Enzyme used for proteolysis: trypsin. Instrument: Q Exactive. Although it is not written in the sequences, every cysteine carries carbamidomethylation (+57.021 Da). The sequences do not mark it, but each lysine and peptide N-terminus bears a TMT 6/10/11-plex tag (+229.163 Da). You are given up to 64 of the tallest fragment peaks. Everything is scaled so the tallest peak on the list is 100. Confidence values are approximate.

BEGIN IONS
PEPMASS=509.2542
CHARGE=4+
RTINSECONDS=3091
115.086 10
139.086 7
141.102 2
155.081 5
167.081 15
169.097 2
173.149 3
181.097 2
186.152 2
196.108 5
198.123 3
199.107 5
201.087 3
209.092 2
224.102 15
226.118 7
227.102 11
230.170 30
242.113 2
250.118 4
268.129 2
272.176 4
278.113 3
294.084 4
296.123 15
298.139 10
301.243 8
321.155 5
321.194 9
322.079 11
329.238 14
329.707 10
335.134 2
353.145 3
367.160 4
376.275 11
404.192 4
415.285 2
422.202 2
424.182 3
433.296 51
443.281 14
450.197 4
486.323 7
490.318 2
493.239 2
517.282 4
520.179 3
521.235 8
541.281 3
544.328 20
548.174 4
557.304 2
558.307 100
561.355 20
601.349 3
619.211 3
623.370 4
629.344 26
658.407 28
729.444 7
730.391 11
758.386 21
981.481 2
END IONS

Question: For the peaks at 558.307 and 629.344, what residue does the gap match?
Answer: Difference 71.037, in line with alanine (A) (residue mass 71.037).

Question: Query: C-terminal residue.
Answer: Lysine [K].

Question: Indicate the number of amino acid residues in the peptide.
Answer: Residue count: 15.

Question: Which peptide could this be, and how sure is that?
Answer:
1. VNDAEPGS(+79.97)PEAPQGK: almost certain

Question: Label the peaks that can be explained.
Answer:
558.307 → b3+
433.296 → y2+
230.170 → intact tag
658.407 → y4+
629.344 → b4+
758.386 → b5+
544.328 → y3-NH3+
561.355 → y3+
443.281 → b2+
329.238 → b1+
227.102 → int EP
322.079 → int PGS(+79.97)
730.391 → a5+
376.275 → y1+
329.707 → y4++
298.139 → int AEP
321.194 → y4-NH3++
301.243 → a1+
226.118 → int PQ
729.444 → y5+
155.081 → int PG
199.107 → int EP-CO
548.174 → int PGS(+79.97)PE
601.349 → a4+
541.281 → b3-NH3+
198.123 → int PQ-CO
201.087 → int AE
619.211 → int PGS(+79.97)PEA
209.092 → int EP-H2O
141.102 → int AP-CO
415.285 → a2+
169.097 → int AP
981.481 → b8-H3PO4+

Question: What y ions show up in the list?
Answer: y1, y2, y3, y4 and y5.

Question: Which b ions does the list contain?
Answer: b1, b2, b3, b4 and b5.

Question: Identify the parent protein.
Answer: ATP-dependent RNA helicase DDX51 (DDX51, Q8N8A6), residues 76 to 90.

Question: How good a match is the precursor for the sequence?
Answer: The deviation from the calculated m/z of 509.2541 is +0.2 ppm.